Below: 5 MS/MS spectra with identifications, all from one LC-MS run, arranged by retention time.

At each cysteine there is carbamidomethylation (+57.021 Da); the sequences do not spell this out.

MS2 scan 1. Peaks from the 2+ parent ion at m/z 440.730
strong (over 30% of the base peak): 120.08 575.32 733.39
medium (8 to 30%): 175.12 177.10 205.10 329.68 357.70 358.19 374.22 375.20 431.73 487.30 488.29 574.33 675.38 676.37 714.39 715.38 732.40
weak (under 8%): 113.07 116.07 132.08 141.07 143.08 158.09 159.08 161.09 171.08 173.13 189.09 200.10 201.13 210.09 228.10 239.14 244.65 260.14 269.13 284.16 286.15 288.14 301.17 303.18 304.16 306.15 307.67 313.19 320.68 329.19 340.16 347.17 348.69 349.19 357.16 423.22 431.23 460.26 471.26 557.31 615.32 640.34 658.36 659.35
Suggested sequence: FGTSLAQ(deam)R (confidence 0.95)
Explained intensity: 68%
Cleavages seen: 7 of 7
Peak annotations: 175.12 [y1+]; 304.16 [y2+]; 375.20 [y3+]; 488.29 [y4+]; 244.65 [y4++]; 575.32 [y5+]; 676.37 [y6+]; 733.39 [y7+]; 205.10 [b2+]; 306.15 [b3+]; 158.09 [y1-NH3+]; 286.15 [y2-H2O+]; 471.26 [y4-NH3+]; 557.31 [y5-H2O+]; 658.36 [y6-H2O+]; 329.68 [y6-H2O++]; 715.38 [y7-H2O+]; 358.19 [y7-H2O++]; 288.14 [b3-H2O+]; 177.10 [a2+]; 431.73 [prec-H2O++]; 141.07 [int. GT-H2O]; 159.08 [int. GT]; 161.09 [int. TS-CO]; 171.08 [int. TS-H2O]; 173.13 [int. SL-CO]; 189.09 [int. TS]; 201.13 [int. SL]; 120.08 [imm(F)]

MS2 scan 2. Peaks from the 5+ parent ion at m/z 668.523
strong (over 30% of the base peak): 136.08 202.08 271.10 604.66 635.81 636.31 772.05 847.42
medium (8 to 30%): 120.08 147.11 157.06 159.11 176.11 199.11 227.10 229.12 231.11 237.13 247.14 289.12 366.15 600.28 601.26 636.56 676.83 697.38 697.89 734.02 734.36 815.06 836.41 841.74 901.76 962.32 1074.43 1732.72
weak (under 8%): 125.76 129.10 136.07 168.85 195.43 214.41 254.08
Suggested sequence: SNSVFTYPENGTDDFRDPAKNINHQGSLSK (confidence 0.90)
Explained intensity: 64%
Cleavages seen: 10 of 29
Peak annotations: 147.11 [y1+]; 697.38 [y13++]; 604.66 [y16+++]; 734.02 [y20+++]; 772.05 [y21+++]; 815.06 [y22+++]; 847.42 [y23+++]; 901.76 [y24+++]; 202.08 [b2+]; 289.12 [b3+]; 636.31 [b6+]; 129.10 [y1-H2O+]; 271.10 [b3-H2O+]; 199.11 [int. PE-CO]; 227.10 [int. PE]; 247.14 [int. VF]; 120.08 [imm(F)]; 136.08 [imm(Y)]; 734.36 [y20+++ isotope]

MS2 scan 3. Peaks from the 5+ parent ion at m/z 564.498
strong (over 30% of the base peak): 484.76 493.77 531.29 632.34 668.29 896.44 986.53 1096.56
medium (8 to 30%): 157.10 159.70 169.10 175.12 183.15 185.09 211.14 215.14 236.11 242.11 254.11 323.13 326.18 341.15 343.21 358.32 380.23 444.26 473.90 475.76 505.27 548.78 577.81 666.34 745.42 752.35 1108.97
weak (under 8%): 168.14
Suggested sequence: LQAHM(ox)VAEISPSSSPLPAPGSLTSTPAR (confidence 0.90)
Explained intensity: 76%
Cleavages seen: 11 of 27
Peak annotations: 175.12 [y1+]; 343.21 [y3+]; 444.26 [y4+]; 531.29 [y5+]; 632.34 [y6+]; 745.42 [y7+]; 986.53 [y10+]; 493.77 [y10++]; 577.81 [y12++]; 896.44 [b8+]; 505.27 [b9++]; 1096.56 [b10+]; 548.78 [b10++]; 326.18 [y3-NH3+]; 484.76 [y10-H2O++]; 157.10 [int. SP-CO]; 169.10 [int. PA]; 183.15 [int. PL-CO]; 185.09 [int. SP]; 211.14 [int. PL]; 215.14 [int. LT]; 242.11 [int. PGS]

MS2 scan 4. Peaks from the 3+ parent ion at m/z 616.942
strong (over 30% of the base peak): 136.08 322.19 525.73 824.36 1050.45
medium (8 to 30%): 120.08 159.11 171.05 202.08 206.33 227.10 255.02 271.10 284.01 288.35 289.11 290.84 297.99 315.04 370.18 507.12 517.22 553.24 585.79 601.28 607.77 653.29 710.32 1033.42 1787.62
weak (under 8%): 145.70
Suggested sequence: SNSVFTYPENGTDDFR (confidence 0.90)
Explained intensity: 74%
Cleavages seen: 7 of 15
Peak annotations: 322.19 [y2+]; 653.29 [y5+]; 710.32 [y6+]; 824.36 [y7+]; 1050.45 [y9+]; 525.73 [y9++]; 202.08 [b2+]; 289.11 [b3+]; 1033.42 [y9-NH3+]; 517.22 [y9-NH3++]; 271.10 [b3-H2O+]; 370.18 [b4-H2O+]; 227.10 [int. PE]; 120.08 [imm(F)]; 136.08 [imm(Y)]

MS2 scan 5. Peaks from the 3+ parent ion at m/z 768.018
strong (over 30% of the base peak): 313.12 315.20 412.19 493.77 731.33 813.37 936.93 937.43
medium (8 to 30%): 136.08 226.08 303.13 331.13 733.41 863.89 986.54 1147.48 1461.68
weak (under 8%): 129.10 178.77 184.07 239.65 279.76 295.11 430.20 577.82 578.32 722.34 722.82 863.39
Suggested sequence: (ac)-SNSVFTYPENGTDDFRDPAK (confidence 0.90)
Explained intensity: 76%
Cleavages seen: 6 of 19
Peak annotations: 315.20 [y3+]; 733.41 [y6+]; 1461.68 [y13+]; 731.33 [y13++]; 863.39 [y15++]; 936.93 [y16++]; 331.13 [b3+]; 430.20 [b4+]; 129.10 [y1-H2O+]; 722.34 [y13-H2O++]; 722.82 [y13-NH3++]; 226.08 [b2-H2O+]; 313.12 [b3-H2O+]; 412.19 [b4-H2O+]; 303.13 [a3+]; 136.08 [imm(Y)]; 937.43 [y16++ isotope]

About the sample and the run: The sample was taken from Homo sapiens. Digest: trypsin. The peptide ions were fragmented by HCD.